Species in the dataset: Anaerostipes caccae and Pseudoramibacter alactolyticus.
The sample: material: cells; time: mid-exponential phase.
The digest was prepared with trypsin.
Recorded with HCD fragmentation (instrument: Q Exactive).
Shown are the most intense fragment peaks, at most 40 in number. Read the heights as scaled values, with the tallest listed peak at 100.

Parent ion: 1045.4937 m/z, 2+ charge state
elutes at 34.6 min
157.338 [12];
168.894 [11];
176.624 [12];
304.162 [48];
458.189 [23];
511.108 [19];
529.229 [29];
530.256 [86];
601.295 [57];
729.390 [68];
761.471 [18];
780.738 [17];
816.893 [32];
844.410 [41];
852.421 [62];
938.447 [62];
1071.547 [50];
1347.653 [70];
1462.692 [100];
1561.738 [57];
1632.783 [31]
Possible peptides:
#1 VDGN[Deamidated]AAVDFENIDKAPEER [0.95]
Modifications: deamidation on N4
Calculated monoisotopic mass: 2088.9600 Da
Precursor mass error: +6.1 ppm
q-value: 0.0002
Precursor neutral mass: 2088.973 Da
Fragment ions: y2 (304.162); b5 (458.189); b6 (529.229); y4 (530.256); y5 (601.295); y6 (729.390); y14++ (816.893); y7 (844.410); y15++ (852.421); y17++ (938.447); y9 (1071.547); y11 (1347.653); y12 (1462.692); y13 (1561.738); y14 (1632.783)